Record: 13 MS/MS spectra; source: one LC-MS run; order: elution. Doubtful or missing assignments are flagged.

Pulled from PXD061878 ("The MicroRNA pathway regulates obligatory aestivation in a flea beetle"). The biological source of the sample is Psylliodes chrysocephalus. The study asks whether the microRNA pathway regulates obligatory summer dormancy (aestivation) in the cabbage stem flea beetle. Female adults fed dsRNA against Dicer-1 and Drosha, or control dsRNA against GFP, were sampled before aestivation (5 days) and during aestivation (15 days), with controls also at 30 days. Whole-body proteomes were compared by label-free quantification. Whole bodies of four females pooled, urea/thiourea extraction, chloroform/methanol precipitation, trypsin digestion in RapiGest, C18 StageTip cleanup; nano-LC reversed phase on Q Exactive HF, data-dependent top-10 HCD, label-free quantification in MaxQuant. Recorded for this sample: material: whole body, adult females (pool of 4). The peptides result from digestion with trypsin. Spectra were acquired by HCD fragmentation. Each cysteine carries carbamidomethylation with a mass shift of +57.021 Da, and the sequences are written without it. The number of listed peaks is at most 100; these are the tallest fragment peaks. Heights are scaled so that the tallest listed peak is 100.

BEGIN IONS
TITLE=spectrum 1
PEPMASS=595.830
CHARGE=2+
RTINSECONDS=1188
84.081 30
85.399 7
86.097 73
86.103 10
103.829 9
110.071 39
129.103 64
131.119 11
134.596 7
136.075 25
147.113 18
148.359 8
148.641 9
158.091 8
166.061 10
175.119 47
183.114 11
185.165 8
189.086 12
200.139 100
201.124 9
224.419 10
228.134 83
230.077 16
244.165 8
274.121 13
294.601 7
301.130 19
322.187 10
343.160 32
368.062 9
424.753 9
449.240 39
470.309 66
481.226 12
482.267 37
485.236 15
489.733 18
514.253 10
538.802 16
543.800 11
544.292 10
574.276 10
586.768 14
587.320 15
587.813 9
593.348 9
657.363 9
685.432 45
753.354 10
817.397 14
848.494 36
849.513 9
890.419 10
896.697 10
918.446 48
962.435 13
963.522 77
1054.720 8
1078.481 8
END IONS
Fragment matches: 175.12 = y1 +R | 470.31 = y4 +PVV | 685.43 = y6 +SK | 848.49 = y7 +Y | 424.75 = y7^2 | 963.52 = y8 +D | 482.27 = y8^2 | 538.80 = y9^2 +L | 228.13 = b2 +NL | 343.16 = b3 +D | 158.09 = y1-NH3 | 200.14 = a2 | 587.32 = parent-NH3^2 | 84.08 = Imm-K-NH3 | 86.10 = Imm-L/I | 136.08 = Imm-Y
Rank 1: NLDYSKPVVR
How sure: 90%

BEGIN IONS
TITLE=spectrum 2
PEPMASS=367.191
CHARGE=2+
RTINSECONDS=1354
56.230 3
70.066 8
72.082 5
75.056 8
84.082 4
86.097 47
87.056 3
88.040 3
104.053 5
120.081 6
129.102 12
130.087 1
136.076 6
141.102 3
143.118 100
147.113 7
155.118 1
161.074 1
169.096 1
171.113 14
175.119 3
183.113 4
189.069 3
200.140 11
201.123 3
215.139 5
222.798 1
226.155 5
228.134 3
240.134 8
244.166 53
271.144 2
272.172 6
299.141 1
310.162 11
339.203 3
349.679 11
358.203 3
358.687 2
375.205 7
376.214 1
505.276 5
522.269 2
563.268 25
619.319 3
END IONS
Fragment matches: 147.11 = y1 +K | 244.17 = y2 +P | 375.21 = y3 +M | 563.27 = y5 +GM | 171.11 = b2 +GI | 228.13 = b3 +G | 129.10 = y1-H2O | 130.09 = y1-NH3 | 226.16 = y2-H2O | 143.12 = a2 | 200.14 = a3 | 161.07 = int GM-CO | 189.07 = int GM | 70.07 = Imm-P | 84.08 = Imm-K-NH3 | 86.10 = Imm-L/I | 104.05 = Imm-M
Rank 1: GIGMMPK
How sure: 65%

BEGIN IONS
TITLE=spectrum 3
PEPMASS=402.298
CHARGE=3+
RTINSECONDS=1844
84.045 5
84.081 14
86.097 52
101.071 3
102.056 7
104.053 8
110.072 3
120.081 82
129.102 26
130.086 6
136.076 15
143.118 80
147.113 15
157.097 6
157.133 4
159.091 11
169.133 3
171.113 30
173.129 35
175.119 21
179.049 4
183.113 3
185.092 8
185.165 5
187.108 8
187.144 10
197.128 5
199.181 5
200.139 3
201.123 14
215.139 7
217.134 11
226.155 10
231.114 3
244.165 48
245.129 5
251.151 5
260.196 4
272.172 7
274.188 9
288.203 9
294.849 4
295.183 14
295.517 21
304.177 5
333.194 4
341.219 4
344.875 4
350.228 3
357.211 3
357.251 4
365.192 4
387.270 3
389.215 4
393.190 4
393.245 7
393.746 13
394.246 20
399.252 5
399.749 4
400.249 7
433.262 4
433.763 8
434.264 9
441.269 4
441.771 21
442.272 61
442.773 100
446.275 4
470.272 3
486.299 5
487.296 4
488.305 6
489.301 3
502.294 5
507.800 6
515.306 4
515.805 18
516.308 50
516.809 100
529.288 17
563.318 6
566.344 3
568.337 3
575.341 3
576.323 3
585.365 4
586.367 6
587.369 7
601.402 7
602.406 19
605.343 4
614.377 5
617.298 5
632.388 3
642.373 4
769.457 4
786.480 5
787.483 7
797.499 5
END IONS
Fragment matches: nothing assigned
Rank 1: unassigned

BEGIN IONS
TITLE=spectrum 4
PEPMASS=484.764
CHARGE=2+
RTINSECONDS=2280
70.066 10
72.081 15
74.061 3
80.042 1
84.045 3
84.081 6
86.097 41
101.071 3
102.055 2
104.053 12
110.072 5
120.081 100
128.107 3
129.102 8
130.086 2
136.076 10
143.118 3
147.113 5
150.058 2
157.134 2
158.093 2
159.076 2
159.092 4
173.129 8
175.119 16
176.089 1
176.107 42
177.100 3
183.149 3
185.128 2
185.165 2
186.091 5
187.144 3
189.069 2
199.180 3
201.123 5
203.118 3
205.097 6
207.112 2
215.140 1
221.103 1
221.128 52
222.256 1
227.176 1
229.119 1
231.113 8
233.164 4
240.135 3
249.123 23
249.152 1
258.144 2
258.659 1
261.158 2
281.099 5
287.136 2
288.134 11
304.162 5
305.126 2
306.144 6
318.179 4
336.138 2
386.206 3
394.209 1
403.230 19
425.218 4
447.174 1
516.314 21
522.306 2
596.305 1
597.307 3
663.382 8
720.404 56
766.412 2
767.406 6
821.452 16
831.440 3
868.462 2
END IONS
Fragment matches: nothing assigned
Rank 1: unidentified

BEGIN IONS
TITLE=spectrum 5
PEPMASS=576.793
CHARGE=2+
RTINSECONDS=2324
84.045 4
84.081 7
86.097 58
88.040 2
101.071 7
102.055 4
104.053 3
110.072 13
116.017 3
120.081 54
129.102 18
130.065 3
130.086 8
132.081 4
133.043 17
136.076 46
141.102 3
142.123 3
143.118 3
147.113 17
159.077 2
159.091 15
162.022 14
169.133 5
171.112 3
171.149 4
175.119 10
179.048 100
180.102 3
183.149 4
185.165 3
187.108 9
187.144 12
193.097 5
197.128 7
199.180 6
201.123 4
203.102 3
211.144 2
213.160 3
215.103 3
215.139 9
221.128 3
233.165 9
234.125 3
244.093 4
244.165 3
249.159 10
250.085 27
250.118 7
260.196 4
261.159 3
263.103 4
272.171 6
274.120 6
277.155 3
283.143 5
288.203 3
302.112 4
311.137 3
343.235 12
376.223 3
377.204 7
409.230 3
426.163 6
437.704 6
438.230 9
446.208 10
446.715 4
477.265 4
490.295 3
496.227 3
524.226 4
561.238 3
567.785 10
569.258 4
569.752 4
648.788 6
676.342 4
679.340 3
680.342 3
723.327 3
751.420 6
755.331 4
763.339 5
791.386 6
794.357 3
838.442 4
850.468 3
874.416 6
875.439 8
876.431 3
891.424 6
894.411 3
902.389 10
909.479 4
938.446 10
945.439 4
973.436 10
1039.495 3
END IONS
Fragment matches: 147.11 = y1 +K | 343.24 = y3 +PV | 490.30 = y4 +F | 751.42 = y7 +GGF | 838.44 = y8 +S | 909.48 = y9 +A | 244.09 = b2 +QD | 129.10 = y1-H2O | 130.09 = y1-NH3 | 101.07 = a1 | 567.79 = parent-H2O^2 | 84.05 = Imm-Q-NH3 | 84.08 = Imm-K-NH3 | 88.04 = Imm-D | 120.08 = Imm-F
Rank 1: QDASGGFFPVK
How sure: 35%

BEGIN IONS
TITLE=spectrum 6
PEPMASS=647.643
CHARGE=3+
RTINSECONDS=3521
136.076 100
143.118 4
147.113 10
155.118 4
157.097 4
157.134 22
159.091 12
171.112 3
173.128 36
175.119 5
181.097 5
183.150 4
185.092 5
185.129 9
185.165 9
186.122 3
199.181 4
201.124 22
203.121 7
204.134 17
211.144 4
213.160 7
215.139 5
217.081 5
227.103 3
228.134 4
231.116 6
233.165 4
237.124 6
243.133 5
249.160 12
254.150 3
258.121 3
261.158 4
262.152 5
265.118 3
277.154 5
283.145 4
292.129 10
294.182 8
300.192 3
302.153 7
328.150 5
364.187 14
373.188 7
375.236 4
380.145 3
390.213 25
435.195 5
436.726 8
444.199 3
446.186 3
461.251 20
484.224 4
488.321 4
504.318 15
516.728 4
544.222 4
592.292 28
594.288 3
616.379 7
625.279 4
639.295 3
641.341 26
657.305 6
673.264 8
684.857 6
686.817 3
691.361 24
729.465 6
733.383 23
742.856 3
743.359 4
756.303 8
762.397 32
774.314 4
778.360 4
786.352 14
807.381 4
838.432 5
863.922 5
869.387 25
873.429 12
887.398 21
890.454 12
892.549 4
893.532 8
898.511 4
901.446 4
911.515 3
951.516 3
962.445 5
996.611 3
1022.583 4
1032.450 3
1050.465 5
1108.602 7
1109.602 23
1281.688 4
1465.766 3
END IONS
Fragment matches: nothing assigned
Rank 1: unknown

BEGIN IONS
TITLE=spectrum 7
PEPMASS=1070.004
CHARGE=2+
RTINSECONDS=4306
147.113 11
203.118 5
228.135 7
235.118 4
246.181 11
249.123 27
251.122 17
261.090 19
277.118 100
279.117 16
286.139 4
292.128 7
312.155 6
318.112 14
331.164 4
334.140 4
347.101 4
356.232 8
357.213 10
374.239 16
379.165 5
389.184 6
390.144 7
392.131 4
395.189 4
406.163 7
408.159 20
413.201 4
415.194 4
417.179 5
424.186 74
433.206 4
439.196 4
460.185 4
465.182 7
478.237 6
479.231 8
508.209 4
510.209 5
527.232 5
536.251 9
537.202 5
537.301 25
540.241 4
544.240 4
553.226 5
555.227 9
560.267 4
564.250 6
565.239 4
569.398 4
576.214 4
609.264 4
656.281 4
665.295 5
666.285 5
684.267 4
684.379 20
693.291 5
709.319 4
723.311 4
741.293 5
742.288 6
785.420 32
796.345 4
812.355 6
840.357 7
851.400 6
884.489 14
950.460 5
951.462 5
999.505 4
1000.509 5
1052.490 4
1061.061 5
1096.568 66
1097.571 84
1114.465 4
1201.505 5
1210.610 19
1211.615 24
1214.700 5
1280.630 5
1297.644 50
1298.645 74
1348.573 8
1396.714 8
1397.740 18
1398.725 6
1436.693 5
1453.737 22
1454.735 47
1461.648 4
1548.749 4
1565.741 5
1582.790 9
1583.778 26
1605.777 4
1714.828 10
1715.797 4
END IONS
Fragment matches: nothing assigned
Rank 1: unassigned
Seems to contain ions of: FEFMEGVSNPDVTFYQVK (2+, m/z 1069.00): 147.11 = y1 | 246.18 = y2 | 277.12 = b2 | 374.24 = y3 | 424.19 = b3 | 537.30 = y4 | 555.23 = b4 | 684.27 = b5 | 741.29 = b6 | 785.42 = y6 | 840.36 = b7 | 884.49 = y7 | 1096.57 = y9 | 1210.61 = y10 | 1297.64 = y11 | 1396.71 = y12 | 1453.74 = y13

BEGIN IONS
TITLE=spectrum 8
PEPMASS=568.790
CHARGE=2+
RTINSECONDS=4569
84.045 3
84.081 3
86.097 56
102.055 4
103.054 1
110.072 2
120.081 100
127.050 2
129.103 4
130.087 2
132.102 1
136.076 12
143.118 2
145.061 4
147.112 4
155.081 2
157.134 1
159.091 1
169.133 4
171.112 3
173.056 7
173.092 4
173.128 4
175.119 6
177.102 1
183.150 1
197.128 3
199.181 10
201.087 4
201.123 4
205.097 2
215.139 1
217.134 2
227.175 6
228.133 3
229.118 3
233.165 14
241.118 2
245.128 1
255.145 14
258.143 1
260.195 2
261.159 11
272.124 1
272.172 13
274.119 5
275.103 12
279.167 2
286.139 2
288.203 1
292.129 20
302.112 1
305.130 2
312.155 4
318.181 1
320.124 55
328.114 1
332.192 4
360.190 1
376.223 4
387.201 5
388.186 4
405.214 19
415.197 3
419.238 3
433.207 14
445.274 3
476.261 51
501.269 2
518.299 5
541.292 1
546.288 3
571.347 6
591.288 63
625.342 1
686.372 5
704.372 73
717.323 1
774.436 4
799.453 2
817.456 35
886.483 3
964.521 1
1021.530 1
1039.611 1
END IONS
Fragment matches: nothing assigned
Rank 1: unknown

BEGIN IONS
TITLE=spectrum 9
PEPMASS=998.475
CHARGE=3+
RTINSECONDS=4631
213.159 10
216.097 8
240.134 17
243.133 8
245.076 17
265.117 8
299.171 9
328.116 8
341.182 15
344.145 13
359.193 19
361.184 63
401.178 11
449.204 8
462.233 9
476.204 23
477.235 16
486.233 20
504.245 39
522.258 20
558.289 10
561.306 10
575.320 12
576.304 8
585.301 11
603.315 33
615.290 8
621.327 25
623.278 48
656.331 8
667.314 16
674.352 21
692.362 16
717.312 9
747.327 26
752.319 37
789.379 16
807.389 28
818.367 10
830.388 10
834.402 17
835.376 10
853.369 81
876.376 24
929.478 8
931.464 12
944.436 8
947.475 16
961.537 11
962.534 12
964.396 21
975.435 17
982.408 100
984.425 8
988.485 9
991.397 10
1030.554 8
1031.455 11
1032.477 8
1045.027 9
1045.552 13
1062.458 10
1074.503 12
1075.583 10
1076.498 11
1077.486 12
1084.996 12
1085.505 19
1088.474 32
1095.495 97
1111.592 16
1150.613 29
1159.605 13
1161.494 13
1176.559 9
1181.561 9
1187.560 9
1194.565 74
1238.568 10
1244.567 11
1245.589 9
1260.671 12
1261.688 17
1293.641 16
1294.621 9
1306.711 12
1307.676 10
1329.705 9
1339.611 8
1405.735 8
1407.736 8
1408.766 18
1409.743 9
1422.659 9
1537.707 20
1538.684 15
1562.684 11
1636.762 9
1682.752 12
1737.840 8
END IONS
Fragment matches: nothing assigned
Rank 1: not identified

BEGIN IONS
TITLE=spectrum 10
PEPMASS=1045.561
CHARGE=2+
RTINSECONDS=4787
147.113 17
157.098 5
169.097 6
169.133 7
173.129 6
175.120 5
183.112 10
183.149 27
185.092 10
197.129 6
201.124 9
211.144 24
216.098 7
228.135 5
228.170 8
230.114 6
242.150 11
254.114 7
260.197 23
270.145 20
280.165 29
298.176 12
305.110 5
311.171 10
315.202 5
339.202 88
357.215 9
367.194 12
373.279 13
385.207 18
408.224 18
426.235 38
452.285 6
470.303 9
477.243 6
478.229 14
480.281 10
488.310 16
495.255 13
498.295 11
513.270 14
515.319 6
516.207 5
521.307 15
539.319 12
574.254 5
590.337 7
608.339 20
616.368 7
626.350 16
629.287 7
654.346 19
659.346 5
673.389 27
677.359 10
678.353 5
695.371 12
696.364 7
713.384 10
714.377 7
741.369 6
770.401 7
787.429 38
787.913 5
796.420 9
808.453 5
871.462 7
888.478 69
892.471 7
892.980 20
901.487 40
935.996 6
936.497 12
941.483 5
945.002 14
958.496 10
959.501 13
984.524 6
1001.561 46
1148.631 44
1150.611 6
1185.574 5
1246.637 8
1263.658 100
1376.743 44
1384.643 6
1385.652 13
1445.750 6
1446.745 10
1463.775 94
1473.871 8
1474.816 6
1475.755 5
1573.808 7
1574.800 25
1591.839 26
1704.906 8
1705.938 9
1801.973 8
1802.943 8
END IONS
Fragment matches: nothing assigned
Rank 1: no reliable match

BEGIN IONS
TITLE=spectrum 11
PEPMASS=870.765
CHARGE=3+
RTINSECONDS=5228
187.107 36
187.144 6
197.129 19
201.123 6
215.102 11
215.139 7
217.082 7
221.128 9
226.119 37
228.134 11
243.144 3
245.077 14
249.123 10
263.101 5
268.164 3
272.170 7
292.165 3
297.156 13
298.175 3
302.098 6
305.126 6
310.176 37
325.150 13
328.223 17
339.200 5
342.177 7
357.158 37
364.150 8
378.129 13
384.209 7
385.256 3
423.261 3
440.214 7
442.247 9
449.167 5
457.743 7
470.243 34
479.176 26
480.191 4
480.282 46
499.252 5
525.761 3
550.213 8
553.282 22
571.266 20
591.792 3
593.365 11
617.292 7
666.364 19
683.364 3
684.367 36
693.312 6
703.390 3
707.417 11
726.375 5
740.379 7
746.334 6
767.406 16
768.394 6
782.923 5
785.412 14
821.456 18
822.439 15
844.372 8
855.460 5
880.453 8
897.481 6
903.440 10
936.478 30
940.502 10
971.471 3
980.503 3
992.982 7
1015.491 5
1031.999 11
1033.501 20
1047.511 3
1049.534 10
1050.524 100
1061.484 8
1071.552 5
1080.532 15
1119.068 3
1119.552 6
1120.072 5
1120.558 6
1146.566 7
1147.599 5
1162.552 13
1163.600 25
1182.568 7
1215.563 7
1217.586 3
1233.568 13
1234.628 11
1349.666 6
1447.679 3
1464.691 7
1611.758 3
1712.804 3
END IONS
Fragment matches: nothing assigned
Rank 1: not identified

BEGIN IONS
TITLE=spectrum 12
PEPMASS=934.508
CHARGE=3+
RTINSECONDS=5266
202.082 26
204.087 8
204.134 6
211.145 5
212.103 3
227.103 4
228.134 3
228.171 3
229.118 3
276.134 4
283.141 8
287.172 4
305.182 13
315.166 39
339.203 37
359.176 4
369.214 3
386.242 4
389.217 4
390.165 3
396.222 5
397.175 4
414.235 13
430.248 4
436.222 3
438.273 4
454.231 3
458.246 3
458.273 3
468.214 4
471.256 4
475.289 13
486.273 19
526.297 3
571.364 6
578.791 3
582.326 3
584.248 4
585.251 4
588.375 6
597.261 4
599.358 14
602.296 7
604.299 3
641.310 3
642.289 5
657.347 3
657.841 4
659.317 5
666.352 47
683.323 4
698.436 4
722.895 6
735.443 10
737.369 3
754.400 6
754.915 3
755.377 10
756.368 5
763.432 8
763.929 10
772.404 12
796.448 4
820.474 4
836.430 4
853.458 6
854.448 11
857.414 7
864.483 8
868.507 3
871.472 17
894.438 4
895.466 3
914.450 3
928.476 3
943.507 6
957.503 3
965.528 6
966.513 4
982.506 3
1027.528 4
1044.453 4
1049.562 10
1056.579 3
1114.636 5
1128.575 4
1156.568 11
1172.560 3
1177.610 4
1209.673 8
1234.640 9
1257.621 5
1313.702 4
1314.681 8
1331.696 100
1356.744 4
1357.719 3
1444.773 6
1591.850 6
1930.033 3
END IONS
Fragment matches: nothing assigned
Rank 1: unidentified

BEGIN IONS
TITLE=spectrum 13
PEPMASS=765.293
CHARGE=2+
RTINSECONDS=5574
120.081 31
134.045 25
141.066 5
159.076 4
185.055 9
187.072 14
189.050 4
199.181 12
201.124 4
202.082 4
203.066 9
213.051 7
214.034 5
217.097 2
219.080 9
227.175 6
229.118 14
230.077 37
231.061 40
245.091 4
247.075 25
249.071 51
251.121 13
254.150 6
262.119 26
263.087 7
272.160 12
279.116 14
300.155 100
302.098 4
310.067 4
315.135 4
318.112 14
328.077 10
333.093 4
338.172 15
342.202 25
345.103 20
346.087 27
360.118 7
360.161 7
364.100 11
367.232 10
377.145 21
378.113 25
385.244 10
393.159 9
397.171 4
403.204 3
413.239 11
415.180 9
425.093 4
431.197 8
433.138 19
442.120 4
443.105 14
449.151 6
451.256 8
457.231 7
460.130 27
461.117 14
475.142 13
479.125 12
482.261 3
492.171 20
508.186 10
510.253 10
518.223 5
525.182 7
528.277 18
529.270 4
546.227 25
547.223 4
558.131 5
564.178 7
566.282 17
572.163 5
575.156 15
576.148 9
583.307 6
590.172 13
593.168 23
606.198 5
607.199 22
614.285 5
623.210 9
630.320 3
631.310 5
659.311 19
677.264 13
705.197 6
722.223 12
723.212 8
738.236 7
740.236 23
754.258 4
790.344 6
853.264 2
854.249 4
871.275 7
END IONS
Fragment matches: 134.05 = y1 +D | 249.07 = y2 +D | 364.10 = y3 +D | 479.13 = y4 +D | 593.17 = y5 +N | 740.24 = y6 +F | 871.28 = y7 +M | 187.07 = b2 +AD | 300.16 = b3 +L | 413.24 = b4 +I | 659.31 = b6 +DM | 790.34 = b7 +M | 231.06 = y2-H2O | 346.09 = y3-H2O | 461.12 = y4-H2O | 575.16 = y5-H2O | 722.22 = y6-H2O | 723.21 = y6-NH3 | 853.26 = y7-H2O | 854.25 = y7-NH3 | 510.25 = b5-H2O | 159.08 = a2 | 272.16 = a3 | 385.24 = a4 | 631.31 = a6 | 342.20 = int DLI | 345.10 = int NDD | 360.16 = int IDM | 377.15 = int FND | 378.11 = int DMM | 393.16 = int MFN | 457.23 = int DLID | 460.13 = int NDDD | 492.17 = int FNDD | 508.19 = int MFND | 525.18 = int DMMF | 120.08 = Imm-F
Rank 1: ADLIDMMFNDDDD
How sure: 99%